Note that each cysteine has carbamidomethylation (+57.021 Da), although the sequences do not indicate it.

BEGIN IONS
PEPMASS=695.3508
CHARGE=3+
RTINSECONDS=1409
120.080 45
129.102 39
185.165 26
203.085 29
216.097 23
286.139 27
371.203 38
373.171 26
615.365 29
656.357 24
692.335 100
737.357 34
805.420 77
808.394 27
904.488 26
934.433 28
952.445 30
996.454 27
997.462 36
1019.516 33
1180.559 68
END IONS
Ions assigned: y3 at 371.203 | y6 at 692.335 | y7 at 805.420 | y8 at 904.488 | y9 at 1019.516 | b2 at 216.097 | b7 at 737.357 | b8 at 808.394 | b10 at 952.445 | b12 at 1180.559 | y1-H2O at 129.102 | b10-H2O at 934.433 | int(GID) at 286.139 | int(SGID) at 373.171
Best candidate: NTAEHLAASGIDVIGTYHSK
Reliability: 0.90
Theoretical neutral mass: 2083.0334 Da
Share of listed intensity explained: 73%
Backbone bonds with an ion: 9 of 19
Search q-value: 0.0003
Measured neutral mass: 2083.031 Da
Residues the ladder does not order: N1-T2, A3-A7, S9-G10, G15-Y17, H18-K20

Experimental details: Sample conditions: material: biological traces on historical clothing; extract: SDS-PAGE single band, trypsin digest. Digestion protease: trypsin. Source instrument: Orbitrap Astral.